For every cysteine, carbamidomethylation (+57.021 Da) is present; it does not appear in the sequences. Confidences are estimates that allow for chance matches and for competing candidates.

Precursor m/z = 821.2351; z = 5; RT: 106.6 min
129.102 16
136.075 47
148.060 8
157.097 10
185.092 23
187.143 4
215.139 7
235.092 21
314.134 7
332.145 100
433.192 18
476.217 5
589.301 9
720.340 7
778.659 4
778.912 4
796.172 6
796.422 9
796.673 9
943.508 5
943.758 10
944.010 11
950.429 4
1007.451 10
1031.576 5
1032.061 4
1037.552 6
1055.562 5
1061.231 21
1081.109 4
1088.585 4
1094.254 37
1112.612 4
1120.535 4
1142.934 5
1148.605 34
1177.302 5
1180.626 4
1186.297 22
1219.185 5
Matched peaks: y1 148.060; y2 235.092; y3 332.145; y4 433.192; b4 476.217; b5 589.301; b6 720.340; b8 950.429; b9 1007.451; b10 1120.535; b27+++ 1037.552; b28+++ 1061.231; b29+++ 1094.254; b30+++ 1148.605; b31+++ 1186.297; y3-H2O 314.134; int. PS-CO 157.097; int. PS 185.092; int. IT-CO 187.143; int. IT 215.139; imm Y 136.075
Candidates, best first:
1. KMTDIMTEGITIVEDINKRREPLPSLEAVYLITPSE, probability 90%
Chemical formula: C180H301N45O59S2
Theoretical neutral mass: 4101.1378 Da
Mass error: +0.3 ppm
Cleavages seen: 15 of 35
Protein's organism: Homo sapiens

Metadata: Source species: Homo sapiens. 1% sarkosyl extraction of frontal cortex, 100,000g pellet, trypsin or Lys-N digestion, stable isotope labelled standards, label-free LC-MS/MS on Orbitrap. The sample: material: frontal cortex; clinical group: Alzheimer's disease. enzyme=Lys-N. Instrument = Orbitrap Eclipse; fragmentation = HCD.